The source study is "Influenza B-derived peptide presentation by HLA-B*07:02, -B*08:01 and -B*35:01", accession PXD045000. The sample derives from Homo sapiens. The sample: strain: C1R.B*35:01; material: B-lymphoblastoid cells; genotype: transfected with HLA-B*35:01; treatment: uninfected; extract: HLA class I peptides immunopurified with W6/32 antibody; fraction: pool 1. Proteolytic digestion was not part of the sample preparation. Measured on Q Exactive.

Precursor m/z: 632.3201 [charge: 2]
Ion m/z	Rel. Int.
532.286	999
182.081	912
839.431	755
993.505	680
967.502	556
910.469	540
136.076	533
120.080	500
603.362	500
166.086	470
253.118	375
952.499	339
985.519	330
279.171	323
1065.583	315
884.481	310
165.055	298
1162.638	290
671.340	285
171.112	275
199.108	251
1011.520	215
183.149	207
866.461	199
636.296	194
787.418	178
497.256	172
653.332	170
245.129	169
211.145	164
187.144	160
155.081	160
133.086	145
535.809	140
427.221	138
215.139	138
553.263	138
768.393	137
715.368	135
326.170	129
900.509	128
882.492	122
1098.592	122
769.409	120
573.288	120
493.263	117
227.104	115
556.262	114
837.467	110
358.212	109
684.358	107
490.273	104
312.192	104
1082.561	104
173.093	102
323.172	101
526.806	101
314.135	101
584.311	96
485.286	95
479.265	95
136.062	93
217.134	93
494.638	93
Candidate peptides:
1. FPIPESPAATAY [0.98]
Modifications: none; Protein match: TANK-binding kinase 1-binding protein 1 (TBKBP1, A7MCY6); Protein positions: 549-560; Organism: Homo sapiens; Measured neutral mass: 1262.626 Da; Order not fixed by the main ion series: F1-P2, P4-E5
Matched peaks: 120.080 imm F, 136.076 imm Y, 182.081 y1, 217.134 a2, 245.129 b2, 253.118 y2, 314.135 internal PES, 358.212 b3, 427.221 internal IPES, 553.263 internal PESPAA, 584.311 b5, 653.332 b6-H2O, 671.340 b6, 768.393 b7, 839.431 b8, 910.469 b9, 993.505 b10-H2O, 1011.520 b10, 1082.561 b11